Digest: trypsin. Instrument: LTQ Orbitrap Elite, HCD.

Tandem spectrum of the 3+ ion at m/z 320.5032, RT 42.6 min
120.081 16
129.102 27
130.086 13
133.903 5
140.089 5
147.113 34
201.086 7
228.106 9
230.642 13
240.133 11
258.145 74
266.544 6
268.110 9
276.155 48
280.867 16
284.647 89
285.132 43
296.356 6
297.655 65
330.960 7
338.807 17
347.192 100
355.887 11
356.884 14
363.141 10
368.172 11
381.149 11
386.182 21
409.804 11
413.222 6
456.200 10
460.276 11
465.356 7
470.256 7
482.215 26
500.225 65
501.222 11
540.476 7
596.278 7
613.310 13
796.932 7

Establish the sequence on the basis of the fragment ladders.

The 3+ precursor at m/z 320.5032 corresponds to a neutral mass of 958.488 Da.

y series, C-terminal residue first, counted from water plus a proton (19.018):
y1 147.113: +128.095 = K
y2 276.155: +129.042 = E
y3 347.192: +71.037 = A
y4 460.276: +113.084 = L/I
The gap from the last y ion to the whole peptide (MH+) is 499.22, which corresponds to an unassigned stretch

The b series is read from the N-terminus and starts from a proton (1.007):
b2 285.132: +284.125 = a gap that could be F + H
b3 386.182: +101.050 = T
b4 500.225: +114.043 = N
b5 613.310: +113.085 = L/I
Last b -> MH+ - H2O (whole peptide): 328.17 = an unassigned stretch

Result: [284.125]TNLAEK, incomplete where a mass is shown. L is written for L/I.

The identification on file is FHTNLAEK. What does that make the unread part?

Gap 284.125 -> FH (284.127)
Its calculated mass is 958.487 Da, and the precursor gives 958.488.

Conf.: confident
Fragment matches:
* 120.081 = imm F
* 129.102 = y1-18
* 130.086 = y1-17
* 147.113 = y1
* 201.086 = AE internal
* 230.642 = y4^2
* 258.145 = y2-18
* 276.155 = y2
* 285.132 = b2
* 347.192 = y3
* 368.172 = b3-18
* 386.182 = b3
* 460.276 = y4
* 482.215 = b4-18
* 500.225 = b4
* 596.278 = b5-17
* 613.310 = b5